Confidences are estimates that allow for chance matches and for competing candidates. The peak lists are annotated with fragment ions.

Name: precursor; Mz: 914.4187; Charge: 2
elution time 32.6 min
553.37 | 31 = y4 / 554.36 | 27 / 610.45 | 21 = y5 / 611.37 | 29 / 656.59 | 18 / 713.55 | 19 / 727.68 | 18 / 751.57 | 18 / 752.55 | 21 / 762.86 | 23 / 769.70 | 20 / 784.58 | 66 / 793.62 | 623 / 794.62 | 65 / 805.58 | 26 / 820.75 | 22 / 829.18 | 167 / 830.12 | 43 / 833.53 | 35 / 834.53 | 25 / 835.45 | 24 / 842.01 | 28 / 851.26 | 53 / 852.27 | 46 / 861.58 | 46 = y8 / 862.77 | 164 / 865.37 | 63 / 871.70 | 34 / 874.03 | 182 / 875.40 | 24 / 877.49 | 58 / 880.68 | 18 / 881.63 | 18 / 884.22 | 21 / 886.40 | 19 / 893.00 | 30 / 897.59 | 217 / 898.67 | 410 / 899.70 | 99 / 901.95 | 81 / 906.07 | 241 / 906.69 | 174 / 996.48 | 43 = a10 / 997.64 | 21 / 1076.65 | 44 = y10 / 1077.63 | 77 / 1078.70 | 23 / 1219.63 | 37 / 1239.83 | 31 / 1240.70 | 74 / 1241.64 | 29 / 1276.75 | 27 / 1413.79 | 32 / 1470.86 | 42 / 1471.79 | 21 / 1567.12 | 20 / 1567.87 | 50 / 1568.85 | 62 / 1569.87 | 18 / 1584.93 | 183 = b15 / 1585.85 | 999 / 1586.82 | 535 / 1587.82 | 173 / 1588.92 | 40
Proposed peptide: GDTTTLYSQGGHGH(cam)DPK
Match confidence: 15%
Other contenders: GDTTTLYSQGGHGHD(cam)PK (confidence 15%); GDTTTLYSQGGH(cam)GHDPK (confidence 5%)
Neutral mass: 1826.823 Da

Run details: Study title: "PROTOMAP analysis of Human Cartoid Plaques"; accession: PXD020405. The sample derives from Homo sapiens. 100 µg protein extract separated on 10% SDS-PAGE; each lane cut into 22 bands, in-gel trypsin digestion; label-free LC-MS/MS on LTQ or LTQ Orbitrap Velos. Sample details: material: carotid atherosclerotic plaque tissue; clinical group: carotid atherosclerosis; method: SDS-PAGE in-gel tryptic digest, label-free LC-MS/MS; fraction: gel band 1. Proteins were subjected to digestion with trypsin. These are CID spectra. Fragment masses are of low resolution, good to about 0.5 m/z.